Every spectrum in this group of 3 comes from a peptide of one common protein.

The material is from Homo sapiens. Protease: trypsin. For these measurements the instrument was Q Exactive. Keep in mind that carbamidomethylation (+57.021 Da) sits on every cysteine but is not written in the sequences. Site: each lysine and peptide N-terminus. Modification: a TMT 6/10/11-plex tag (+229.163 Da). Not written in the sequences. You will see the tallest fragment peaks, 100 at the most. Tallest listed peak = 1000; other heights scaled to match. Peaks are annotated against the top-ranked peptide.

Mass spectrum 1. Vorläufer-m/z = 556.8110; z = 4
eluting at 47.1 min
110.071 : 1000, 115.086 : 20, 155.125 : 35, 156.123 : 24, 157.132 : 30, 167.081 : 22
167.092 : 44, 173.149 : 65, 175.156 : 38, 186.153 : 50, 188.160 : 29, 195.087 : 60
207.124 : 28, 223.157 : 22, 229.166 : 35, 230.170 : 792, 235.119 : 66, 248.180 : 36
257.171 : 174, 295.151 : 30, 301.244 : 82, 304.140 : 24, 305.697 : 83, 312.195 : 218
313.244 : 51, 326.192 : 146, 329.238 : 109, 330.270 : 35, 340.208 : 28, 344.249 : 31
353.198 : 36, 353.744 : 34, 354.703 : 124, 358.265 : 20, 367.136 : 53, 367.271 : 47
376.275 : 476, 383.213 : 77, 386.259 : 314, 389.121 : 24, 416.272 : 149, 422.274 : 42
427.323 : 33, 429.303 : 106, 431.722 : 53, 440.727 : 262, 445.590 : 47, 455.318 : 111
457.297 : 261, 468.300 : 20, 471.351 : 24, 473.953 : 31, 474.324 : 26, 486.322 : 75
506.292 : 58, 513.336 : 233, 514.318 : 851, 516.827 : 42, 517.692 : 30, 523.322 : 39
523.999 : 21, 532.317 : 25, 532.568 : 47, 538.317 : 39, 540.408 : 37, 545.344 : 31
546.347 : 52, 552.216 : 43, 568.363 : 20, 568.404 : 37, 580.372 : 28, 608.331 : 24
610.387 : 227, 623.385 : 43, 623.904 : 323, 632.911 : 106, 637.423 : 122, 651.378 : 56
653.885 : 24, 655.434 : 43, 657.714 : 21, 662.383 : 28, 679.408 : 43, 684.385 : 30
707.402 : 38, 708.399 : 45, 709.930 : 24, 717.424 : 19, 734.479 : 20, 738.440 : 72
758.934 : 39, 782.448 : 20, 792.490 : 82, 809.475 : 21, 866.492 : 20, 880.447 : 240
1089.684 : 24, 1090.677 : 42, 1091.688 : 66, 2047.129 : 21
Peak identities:
ion	m/z
y1	376.275
y2	513.336
y2++	257.171
y3	610.387
y3++	305.697
b1	329.238
b2	386.259
b3	457.297
b4	514.318
b5	651.378
b5++	326.192
b6	708.399
b6++	354.703
b7++	383.213
b8	880.447
b8++	440.727
b10+++	445.590
y4-H3PO4	679.408
y4-H3PO4++	340.208
y5-H3PO4	792.490
y7-H3PO4++	623.904
y9-H3PO4++	709.930
y10-H3PO4++	738.440
b8-H2O++	431.722
b12-H3PO4++	758.934
a1	301.244
a2	358.265
a3	429.303
a4	486.322
a5	623.385
precursor-H3PO4++++	532.317
GH-CO internal	167.092
GH internal	195.087
PH-CO internal	207.124
PH internal	235.119
HGGD internal	367.136
PK-CO internal	427.323
PK internal	455.318
KL internal	471.351
PKL internal	568.404
H immonium	110.071
cleaved tag	230.170
precursor-H3PO4++++ M+1	532.568
ID: VGAGHGGDPKLS[+79.9663]PHK
Chance of being right: 99%
Other possibilities: -

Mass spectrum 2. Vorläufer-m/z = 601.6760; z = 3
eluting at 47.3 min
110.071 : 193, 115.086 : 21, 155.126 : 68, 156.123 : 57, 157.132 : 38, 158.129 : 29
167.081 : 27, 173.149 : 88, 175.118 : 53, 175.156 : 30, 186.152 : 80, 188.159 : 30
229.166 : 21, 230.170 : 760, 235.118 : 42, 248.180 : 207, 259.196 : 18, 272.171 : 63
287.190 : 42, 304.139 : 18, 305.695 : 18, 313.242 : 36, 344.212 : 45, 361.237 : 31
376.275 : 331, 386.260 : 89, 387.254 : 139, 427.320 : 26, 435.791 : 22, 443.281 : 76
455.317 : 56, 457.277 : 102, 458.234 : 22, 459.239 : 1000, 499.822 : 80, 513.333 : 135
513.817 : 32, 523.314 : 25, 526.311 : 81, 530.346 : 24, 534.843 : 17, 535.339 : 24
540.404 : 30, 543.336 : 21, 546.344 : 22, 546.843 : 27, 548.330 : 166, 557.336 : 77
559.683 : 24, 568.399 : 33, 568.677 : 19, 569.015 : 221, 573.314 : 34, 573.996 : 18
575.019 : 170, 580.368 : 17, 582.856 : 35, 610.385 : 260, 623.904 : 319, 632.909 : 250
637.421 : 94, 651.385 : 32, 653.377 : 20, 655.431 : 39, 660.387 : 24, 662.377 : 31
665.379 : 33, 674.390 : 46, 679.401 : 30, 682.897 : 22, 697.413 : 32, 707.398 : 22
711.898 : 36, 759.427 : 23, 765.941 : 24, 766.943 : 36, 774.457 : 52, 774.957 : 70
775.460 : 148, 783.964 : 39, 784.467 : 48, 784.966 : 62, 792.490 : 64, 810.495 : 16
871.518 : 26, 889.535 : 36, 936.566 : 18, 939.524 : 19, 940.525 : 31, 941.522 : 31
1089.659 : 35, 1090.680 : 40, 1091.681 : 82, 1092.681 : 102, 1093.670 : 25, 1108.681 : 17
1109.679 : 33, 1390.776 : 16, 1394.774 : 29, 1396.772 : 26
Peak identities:
ion	m/z
y1	376.275
y2	513.333
y3	610.385
y3++	305.695
b1	287.190
b2	344.212
b3	459.239
b5++	457.277
b6++	513.817
y4-H3PO4	679.401
y5-H3PO4	792.490
y7-H3PO4++	623.904
b7-H3PO4++	548.330
b9-H3PO4++	665.379
a1	259.196
precursor-H3PO4+++	569.015
PKL internal	568.399
H immonium	110.071
cleaved tag	230.170
ID: GGDPKLS[+79.9663]PHK
Chance of being right: 99%
Other possibilities: -

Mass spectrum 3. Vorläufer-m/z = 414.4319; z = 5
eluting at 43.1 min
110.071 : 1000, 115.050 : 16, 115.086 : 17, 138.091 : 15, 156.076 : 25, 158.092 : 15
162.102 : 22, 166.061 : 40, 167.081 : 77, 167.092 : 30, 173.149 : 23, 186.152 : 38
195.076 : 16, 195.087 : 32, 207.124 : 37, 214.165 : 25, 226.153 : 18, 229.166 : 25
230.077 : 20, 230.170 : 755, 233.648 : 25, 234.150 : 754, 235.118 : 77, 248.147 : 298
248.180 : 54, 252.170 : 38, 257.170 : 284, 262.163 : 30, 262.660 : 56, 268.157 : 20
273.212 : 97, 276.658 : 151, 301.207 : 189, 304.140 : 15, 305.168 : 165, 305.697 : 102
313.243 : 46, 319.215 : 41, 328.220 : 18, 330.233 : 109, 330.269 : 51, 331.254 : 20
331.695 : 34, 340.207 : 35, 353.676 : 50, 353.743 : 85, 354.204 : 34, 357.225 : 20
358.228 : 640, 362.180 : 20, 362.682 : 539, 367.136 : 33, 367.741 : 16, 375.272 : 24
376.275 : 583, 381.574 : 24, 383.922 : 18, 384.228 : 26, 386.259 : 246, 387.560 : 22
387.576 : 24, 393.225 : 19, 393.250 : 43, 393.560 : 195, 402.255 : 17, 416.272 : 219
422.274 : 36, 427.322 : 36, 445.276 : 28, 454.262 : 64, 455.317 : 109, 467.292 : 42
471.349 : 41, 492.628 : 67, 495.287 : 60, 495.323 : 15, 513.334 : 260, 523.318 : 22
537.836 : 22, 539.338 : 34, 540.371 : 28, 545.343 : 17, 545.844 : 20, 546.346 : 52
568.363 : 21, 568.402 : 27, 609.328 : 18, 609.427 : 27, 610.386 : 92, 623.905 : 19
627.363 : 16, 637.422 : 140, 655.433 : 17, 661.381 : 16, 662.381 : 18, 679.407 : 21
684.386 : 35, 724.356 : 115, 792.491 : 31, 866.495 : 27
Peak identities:
ion	m/z
y1	376.275
y2	513.334
y2++	257.170
y3	610.386
y3++	305.697
b1	301.207
b2	358.228
b3	495.287
b3++	248.147
b4++	276.658
b5	609.328
b5++	305.168
b6	724.356
b6++	362.682
b8+++	393.560
y2-H2O	495.323
y4-H3PO4	679.407
y4-H3PO4++	340.207
y5-H3PO4	792.491
y7-H3PO4++	623.905
b6-H2O++	353.676
a1	273.212
a2	330.233
a3	467.292
GG internal	115.050
GH-CO internal	167.092
GH internal	195.087
PH-CO internal	207.124
GGD internal	230.077
PH internal	235.118
HGGD internal	367.136
PK-CO internal	427.322
PK internal	455.317
KL internal	471.349
PKL internal	568.402
GDPK internal	627.363
H immonium	110.071
cleaved tag	230.170
ID: AGHGGDPKLS[+79.9663]PHK
Chance of being right: 99%
Other possibilities: -

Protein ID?
Immortalization up-regulated protein (IMUP, Q9GZP8).

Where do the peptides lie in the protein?
VGAGHGGDPKLSPHK (18-32), AGHGGDPKLSPHK (20-32), GGDPKLSPHK (23-32).

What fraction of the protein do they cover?
15 of 106 residues; coverage 14%.